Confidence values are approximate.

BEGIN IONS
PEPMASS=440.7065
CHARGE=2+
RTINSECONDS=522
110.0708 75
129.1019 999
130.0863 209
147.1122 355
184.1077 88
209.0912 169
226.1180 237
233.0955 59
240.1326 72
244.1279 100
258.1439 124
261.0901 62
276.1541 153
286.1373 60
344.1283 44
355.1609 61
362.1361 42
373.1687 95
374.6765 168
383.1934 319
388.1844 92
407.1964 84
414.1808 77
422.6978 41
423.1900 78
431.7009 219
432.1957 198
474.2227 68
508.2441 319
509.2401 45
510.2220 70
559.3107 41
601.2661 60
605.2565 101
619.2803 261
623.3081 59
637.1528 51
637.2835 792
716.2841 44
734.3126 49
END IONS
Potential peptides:
1) DKETMEK - confident
Mods: none
Theoretical neutral mass: 879.4008 Da
Precursor mass error: -2.7 ppm
Share of listed intensity explained: 82%
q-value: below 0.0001
Protein match: Endoplasmic reticulum chaperone BiP (HSPA5, P11021)
Protein's organism: Homo sapiens
Neutral mass: 879.398 Da
Peptide ends: one end was not made by the enzyme
Stretches of unproven order: none
Peak identities: y1 at 147.1122, y2 at 276.1541, y3 at 407.1964, y4 at 508.2441, y5 at 637.2835, y6^2 at 383.1934, b2 at 244.1279, b3 at 373.1687, b4 at 474.2227, b5 at 605.2565, y1-H2O at 129.1019, y1-NH3 at 130.0863, y2-H2O at 258.1439, y5-H2O at 619.2803, y6-NH3^2 at 374.6765, b2-H2O at 226.1180, b3-H2O at 355.1609, b6-H2O at 716.2841, precursor-H2O^2 at 431.7009, precursor-NH3^2 at 432.1957, TM internal at 233.0955, ME internal at 261.0901, ETM-H2O internal at 344.1283, ETM internal at 362.1361

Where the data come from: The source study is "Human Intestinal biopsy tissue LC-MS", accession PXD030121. Source organism: Homo sapiens. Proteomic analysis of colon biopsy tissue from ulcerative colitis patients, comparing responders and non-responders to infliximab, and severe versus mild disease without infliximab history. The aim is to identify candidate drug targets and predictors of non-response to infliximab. Sample conditions: material: colon biopsy tissue; clinical group: severe ulcerative colitis; treatment: none (no infliximab history). Digested with trypsin. MS2 spectra: HCD, acquired on Orbitrap Exploris 480.